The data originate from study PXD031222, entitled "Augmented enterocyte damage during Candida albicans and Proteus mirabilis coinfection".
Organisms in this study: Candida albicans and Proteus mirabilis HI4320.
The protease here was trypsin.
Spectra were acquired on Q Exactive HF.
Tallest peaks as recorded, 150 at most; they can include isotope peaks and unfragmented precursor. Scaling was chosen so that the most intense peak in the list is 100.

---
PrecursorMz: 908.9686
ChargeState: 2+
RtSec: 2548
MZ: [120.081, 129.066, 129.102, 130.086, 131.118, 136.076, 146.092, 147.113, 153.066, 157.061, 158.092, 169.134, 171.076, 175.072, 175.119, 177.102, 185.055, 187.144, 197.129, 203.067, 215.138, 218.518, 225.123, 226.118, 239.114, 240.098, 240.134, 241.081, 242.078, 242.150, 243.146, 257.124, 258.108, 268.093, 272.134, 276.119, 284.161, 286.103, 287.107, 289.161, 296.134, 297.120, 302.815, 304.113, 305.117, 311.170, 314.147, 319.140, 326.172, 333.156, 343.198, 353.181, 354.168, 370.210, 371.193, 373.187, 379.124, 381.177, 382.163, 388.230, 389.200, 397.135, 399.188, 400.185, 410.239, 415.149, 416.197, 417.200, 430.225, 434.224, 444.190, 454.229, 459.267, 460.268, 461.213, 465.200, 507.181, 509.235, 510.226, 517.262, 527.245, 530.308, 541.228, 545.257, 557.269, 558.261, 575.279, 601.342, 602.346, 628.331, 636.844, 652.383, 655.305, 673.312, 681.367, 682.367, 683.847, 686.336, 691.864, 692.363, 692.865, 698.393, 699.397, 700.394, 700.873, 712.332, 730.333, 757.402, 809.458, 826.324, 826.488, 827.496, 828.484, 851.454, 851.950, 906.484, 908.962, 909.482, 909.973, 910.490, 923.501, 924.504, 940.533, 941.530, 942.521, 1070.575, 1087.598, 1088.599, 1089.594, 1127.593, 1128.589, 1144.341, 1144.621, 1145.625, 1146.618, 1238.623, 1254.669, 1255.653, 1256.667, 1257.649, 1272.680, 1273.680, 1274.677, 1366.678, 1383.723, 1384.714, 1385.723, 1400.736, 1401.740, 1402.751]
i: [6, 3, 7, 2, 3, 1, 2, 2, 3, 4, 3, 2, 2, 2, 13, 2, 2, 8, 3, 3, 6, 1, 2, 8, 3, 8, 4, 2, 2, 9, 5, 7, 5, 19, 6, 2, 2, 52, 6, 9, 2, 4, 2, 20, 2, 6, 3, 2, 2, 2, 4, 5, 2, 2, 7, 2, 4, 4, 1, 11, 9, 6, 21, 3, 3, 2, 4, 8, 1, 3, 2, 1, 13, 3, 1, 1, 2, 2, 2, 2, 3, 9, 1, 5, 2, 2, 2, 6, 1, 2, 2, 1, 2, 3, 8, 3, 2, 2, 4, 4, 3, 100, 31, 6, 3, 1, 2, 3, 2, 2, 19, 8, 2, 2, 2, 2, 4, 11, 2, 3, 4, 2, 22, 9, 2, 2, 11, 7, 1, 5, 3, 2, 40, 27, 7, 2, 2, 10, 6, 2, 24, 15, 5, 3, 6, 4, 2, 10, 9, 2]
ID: N[Deamidated]STLQQGFNKPAAAVNR
Reliability: secure, 98%
Modified residues: deamidation on N1 | Formula: C77H125N25O26 | Bonds covered: 16 of 16 | Protein match: Translation initiation factor IF-2 (infB, B4F2B9) | Protein positions: 317-333 | Residues the ladder does not order: none
Peak assignments: 175.119 y_1, 289.161 y_2, 388.230 y_3, 459.267 y_4, 530.308 y_5, 601.342 y_6, 698.393 y_7, 826.488 y_8, 940.533 y_9, 1087.598 y_10, 1144.621 y_11, 1272.680 y_12, 636.844 y_12(2+), 1400.736 y_13, 700.873 y_13(2+), 851.454 y_16(2+), 203.067 b_2, 304.113 b_3, 417.200 b_4, 545.257 b_5, 673.312 b_6, 730.333 b_7, 158.092 y_1-NH3, 272.134 y_2-NH3, 681.367 y_7-NH3, 809.458 y_8-NH3, 923.501 y_9-NH3, 1070.575 y_10-NH3, 1127.593 y_11-NH3, 1255.653 y_12-NH3, 628.331 y_12-NH3(2+), 1383.723 y_13-NH3, 185.055 b_2-H2O, 286.103 b_3-H2O, 399.188 b_4-H2O, 527.245 b_5-H2O, 655.305 b_6-H2O, 712.332 b_7-H2O, 175.072 a_2, 276.119 a_3, 389.200 a_4, 517.262 a_5, 908.962 p(2+), 187.144 int(TL-CO), 197.129 int(TL-H2O), 215.138 int(TL), 240.134 int(PAA), 242.150 int(LQ), 243.146 int(NK), 257.124 int(QQ), 311.170 int(PAAA), 314.147 int(QQG), 319.140 int(GFN), 333.156 int(QGF), 343.198 int(TLQ), 370.210 int(LQQ), 410.239 int(PAAAV), 461.213 int(QQGF), 120.081 immonium F, 287.107 b_3-H2O isotope, 305.117 b_3 isotope, 460.268 y_4 isotope, 602.346 y_6 isotope, 682.367 y_7-NH3 isotope, 699.397 y_7 isotope, 700.394 y_7 2nd isotope, 827.496 y_8 isotope, 851.950 y_16(2+) isotope, 924.504 y_9-NH3 isotope, 941.530 y_9 isotope, 1088.599 y_10 isotope, 1089.594 y_10 2nd isotope, 1128.589 y_11-NH3 isotope, 1145.625 y_11 isotope, 1146.618 y_11 2nd isotope, 1256.667 y_12-NH3 isotope, 1273.680 y_12 isotope, 1274.677 y_12 2nd isotope, 1384.714 y_13-NH3 isotope, 1385.723 y_13-NH3 2nd isotope, 1401.740 y_13 isotope, 1402.751 y_13 2nd isotope